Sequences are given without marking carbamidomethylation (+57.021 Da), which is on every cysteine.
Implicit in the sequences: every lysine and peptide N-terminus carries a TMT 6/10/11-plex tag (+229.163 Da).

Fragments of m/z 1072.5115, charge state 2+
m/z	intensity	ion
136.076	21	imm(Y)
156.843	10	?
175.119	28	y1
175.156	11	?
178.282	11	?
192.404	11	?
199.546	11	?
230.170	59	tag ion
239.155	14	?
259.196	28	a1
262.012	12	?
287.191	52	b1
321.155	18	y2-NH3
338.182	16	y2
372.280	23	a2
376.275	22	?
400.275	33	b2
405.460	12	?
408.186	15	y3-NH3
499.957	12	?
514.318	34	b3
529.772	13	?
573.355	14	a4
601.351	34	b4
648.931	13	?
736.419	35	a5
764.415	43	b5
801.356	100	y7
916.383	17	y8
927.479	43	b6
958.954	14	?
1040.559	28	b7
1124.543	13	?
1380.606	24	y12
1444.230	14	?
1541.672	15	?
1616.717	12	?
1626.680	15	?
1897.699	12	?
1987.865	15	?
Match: GINSYYLTSDGSTMSYR 0.99
PTMs: only the fixed ones | Calculated mass: 2143.0095 Da | Cleavages seen: 11 of 16 | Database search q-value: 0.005

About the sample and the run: Digest: trypsin. The peptides were measured on Orbitrap Fusion Lumos.